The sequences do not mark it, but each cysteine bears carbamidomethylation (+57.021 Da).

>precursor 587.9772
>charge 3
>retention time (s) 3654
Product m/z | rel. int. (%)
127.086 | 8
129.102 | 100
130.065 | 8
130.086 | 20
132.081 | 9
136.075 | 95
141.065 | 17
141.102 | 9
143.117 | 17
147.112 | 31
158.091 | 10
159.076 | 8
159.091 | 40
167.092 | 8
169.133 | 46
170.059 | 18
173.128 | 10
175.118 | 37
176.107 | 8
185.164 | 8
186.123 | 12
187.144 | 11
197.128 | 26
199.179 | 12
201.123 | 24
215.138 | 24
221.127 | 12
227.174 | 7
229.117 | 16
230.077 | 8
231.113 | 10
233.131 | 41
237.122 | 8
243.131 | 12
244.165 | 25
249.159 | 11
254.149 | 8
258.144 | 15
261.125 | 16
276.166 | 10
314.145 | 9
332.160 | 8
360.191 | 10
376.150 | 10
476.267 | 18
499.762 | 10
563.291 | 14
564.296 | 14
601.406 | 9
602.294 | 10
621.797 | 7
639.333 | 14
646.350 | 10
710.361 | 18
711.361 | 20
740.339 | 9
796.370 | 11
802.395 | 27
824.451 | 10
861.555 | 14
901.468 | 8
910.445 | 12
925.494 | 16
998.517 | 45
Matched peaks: [(147.112, "y_1+"), (476.267, "y_4+"), (639.333, "y_5+"), (802.395, "y_6+"), (901.468, "y_7+"), (998.517, "y_8+"), (499.762, "y_8++"), (261.125, "b_2+"), (376.150, "b_3+"), (129.102, "y_1-H2O+"), (130.086, "y_1-NH3+"), (258.144, "y_2-H2O+"), (197.128, "b_2-CH4SO+"), (233.131, "a_2+"), (360.191, "int PVY"), (136.075, "imm. Y")]
ID: M[+15.9949]LDLFKPVYYSLEK
Confidence: near certain, 99%
Molecular formula: C84H128N16O23S
Calculated monoisotopic mass: 1760.9059 Da
Bonds covered: 8 of 13
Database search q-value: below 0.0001
Protein match: DUF547 domain-containing protein (PTTT1_LOCUS46932, A0A8J9SVM1)
Protein's organism: Phaeodactylum tricornutum
Neutral mass: 1760.910 Da

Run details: Taxon: Phaeodactylum tricornutum. Digest: trypsin. Mass spectrometer: Q Exactive Plus.